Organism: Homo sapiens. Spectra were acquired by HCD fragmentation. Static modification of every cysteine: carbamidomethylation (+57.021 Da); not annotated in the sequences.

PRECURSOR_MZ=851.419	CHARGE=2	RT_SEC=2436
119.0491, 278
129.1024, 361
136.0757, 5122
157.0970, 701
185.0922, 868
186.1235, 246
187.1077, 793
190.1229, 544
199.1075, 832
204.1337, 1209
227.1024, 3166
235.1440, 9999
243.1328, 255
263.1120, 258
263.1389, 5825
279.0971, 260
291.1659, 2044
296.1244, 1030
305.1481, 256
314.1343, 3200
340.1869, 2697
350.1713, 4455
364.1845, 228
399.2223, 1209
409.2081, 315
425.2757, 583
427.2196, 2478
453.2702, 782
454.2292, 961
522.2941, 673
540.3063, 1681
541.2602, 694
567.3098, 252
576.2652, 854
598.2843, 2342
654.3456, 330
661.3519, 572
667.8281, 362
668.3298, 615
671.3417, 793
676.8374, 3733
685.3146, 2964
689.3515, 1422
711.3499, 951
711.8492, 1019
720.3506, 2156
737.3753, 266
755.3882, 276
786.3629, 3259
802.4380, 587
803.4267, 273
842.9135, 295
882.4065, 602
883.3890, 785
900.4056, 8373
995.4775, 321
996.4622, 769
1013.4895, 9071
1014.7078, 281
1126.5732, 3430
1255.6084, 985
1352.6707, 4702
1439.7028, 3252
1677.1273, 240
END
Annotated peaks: y2 +GK = 204.1337; y3 +S = 291.1659; y4 +Y = 454.2292; y5 +S = 541.2602; y6 +G = 598.2843; y7 +S = 685.3146; y8 +T = 786.3629; y9 +N = 900.4056; y10 +L = 1013.4895; y11 +I = 1126.5732; y12 +E = 1255.6084; y13 +P = 1352.6707; y13++ = 676.8374; y14 +S = 1439.7028; y14++ = 720.3506; b2 +YV = 263.1389; b3 +S = 350.1713; b5 +PE = 576.2652; b6 +I = 689.3515; b7 +L = 802.4380; y1-H2O = 129.1024; y2-H2O = 186.1235; y2-NH3 = 187.1077; y10-H2O = 995.4775; y10-NH3 = 996.4622; y13-H2O++ = 667.8281; y13-NH3++ = 668.3298; y14-H2O++ = 711.3499; b6-H2O = 671.3417; a2 = 235.1440; a6 = 661.3519; prec-NH3++ = 842.9135; SP-CO internal = 157.0970; SP internal = 185.0922; PE-CO internal = 199.1075; PE internal = 227.1024; EI internal = 243.1328; SPE-H2O internal = 296.1244; SPE internal = 314.1343; PEI internal = 340.1869; SPEI internal = 427.2196; PEIL internal = 453.2702; PEILN internal = 567.3098; immonium Y = 136.0757; y14-H2O++ 13C = 711.8492
First choice: YVSPEILNTSGSYSGK (confidence 99%)
Modifications: none | Elemental formula: C75H116N18O27 | Calculated monoisotopic mass: 1700.8257 Da | Protein: Tribbles homolog 2 (TRIB2, Q92519) | Residues whose order the peaks leave open: Y1-V2, G15-K16